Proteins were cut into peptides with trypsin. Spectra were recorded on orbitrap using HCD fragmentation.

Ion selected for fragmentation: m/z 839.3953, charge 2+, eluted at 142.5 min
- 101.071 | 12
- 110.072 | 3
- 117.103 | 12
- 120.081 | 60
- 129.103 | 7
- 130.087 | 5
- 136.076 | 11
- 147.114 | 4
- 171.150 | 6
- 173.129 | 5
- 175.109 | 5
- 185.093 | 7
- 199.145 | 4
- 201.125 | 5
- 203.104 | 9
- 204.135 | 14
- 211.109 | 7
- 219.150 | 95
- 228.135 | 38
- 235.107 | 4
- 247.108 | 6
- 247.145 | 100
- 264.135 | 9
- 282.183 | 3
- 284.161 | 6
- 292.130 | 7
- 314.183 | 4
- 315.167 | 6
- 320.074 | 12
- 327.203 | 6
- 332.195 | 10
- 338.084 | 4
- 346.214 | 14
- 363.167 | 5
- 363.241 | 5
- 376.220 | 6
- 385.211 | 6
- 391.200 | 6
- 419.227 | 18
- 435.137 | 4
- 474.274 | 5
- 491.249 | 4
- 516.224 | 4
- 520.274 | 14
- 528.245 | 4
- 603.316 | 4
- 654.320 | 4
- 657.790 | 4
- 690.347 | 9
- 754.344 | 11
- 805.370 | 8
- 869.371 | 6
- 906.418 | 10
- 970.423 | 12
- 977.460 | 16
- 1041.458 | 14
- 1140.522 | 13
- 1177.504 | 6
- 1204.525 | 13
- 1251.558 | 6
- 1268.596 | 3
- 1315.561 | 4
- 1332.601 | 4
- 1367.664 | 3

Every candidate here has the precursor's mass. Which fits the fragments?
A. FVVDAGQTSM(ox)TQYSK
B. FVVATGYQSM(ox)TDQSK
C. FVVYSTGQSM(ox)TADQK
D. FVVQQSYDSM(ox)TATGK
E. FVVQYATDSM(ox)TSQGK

E
Compare the matched b and y ions: 3 for A, 3 for B, 3 for C, 7 for D and 13 for E.

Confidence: 99%
Peaks accounted for:
* 101.071 = imm. Q
* 120.081 = imm. F
* 129.103 = y1-H2O
* 130.087 = y1-NH3
* 136.076 = imm. Y
* 147.114 = y1
* 171.150 = internal VV-CO
* 199.145 = internal VV
* 204.135 = y2
* 219.150 = a2
* 228.135 = internal VQ
* 235.107 = internal YA
* 247.145 = b2
* 264.135 = internal QY-CO
* 292.130 = internal QY
* 314.183 = y3-H2O
* 315.167 = y3-NH3
* 327.203 = internal VVQ
* 332.195 = y3
* 346.214 = b3
* 363.167 = internal QYA
* 391.200 = internal VQY
* 419.227 = y4
* 474.274 = b4
* 520.274 = y5
* 603.316 = y6-CH4SO
* 657.790 = y12-H2O(2+)
* 690.347 = y7-CH4SO
* 754.344 = y7
* 805.370 = y8-CH4SO
* 869.371 = y8
* 906.418 = y9-CH4SO
* 970.423 = y9
* 977.460 = y10-CH4SO
* 1041.458 = y10
* 1140.522 = y11-CH4SO
* 1204.525 = y11
* 1315.561 = y12-NH3